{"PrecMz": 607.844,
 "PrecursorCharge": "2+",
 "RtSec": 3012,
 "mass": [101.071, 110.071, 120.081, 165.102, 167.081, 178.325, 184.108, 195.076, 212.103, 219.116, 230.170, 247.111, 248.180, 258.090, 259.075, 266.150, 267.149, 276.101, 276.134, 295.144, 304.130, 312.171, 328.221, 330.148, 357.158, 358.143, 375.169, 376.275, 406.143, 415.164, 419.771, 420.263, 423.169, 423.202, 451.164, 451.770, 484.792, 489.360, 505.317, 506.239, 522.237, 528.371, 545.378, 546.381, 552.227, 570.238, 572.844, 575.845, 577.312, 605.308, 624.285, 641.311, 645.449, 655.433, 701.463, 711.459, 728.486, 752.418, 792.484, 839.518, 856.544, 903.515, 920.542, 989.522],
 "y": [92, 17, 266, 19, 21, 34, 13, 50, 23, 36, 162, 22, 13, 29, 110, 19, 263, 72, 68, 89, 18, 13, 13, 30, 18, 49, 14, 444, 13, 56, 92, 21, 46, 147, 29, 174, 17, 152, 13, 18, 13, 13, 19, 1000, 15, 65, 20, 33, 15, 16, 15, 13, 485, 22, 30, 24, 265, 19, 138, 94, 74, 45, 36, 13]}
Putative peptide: FFQM(ox)VGLK(tmt), 99%
Elemental formula: C55[13C]4H92N11[15N]O13S
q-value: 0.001
Source protein: Parvalbumin alpha (Pvalb, P32848)
Position in protein: 30-37
Species: Mus musculus
Residues whose order the peaks leave open: none
Assigned peaks:
| m/z | ion |
|---|---|
| 101.071 | Imm-Q |
| 120.081 | Imm-F |
| 219.116 | internal M(ox)V-CO |
| 230.170 | tag ion |
| 247.111 | internal M(ox)V |
| 267.149 | a2 |
| 276.101 | internal QM(ox) |
| 276.134 | internal FQ |
| 295.144 | b2 |
| 304.130 | internal M(ox)VG |
| 375.169 | internal QM(ox)V |
| 376.275 | y1 |
| 423.169 | internal FQM(ox) |
| 423.202 | b3 |
| 489.360 | y2 |
| 506.239 | b4-CH4SO |
| 522.237 | internal FQM(ox)V |
| 528.371 | y3-H2O |
| 546.381 | y3 |
| 552.227 | b4-H2O |
| 570.238 | b4 |
| 575.845 | prec-CH4SO 2+ |
| 605.308 | b5-CH4SO |
| 645.449 | y4 |
| 728.486 | y5-CH4SO |
| 792.484 | y5 |
| 856.544 | y6-CH4SO |
| 903.515 | y6-NH3 |
| 920.542 | y6 |

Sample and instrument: The sample analysed here came from Mus musculus. Sample conditions: strain: C57BL/6J; material: quadriceps muscle; extract: TiO2 phosphopeptide enrichment (acetyl-lysine flow-through); sex: male; mixed groups: young, aged, aged + Corylin, pooled reference. Digested with trypsin. Which instrument? Orbitrap Fusion Lumos.